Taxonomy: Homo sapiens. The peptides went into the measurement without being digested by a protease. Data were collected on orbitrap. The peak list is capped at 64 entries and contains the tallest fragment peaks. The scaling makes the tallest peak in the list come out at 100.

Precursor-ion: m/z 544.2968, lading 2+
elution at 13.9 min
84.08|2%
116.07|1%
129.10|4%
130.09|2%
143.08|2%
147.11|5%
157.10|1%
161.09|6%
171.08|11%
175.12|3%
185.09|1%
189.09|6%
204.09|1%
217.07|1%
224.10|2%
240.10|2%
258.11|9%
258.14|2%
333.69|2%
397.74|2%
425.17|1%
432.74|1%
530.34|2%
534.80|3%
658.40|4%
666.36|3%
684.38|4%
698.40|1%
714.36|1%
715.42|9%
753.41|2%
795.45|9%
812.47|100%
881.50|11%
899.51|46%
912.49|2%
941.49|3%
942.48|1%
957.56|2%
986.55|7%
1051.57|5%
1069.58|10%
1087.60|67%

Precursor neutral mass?
1086.579 Da, which is the difference m/z − 1.00728 multiplied by 2.

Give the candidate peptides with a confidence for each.
TSSPGQRVQK - 99%

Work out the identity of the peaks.
imm(K-NH3) 84.08 | y_1-H2O 129.10 | y_1-NH3 130.09 | y_1 147.11 | internal SP-CO 157.10 | a_2 161.09 | b_2-H2O 171.08 | internal SP 185.09 | b_2 189.09 | b_3-H2O 258.11 | y_2-NH3 258.14 | y_4 530.34 | y_5 658.40 | y_6-NH3 698.40 | b_7 714.36 | y_6 715.42 | y_7-NH3 795.45 | y_7 812.47 | y_8-H2O 881.50 | y_8 899.51 | b_9 941.49 | y_9 986.55

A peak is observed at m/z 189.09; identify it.
m/z 189.09 = b_2; the first 2 residues (TS), charge 1+.

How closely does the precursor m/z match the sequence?
A theoretical m/z of 544.2964 puts the error at +0.8 ppm.

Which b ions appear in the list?
b2, b7 and b9.

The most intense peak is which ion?
Ion: y_7. m/z: 812.47. Corresponds to the last 7 residues (PGQRVQK), charge 1+.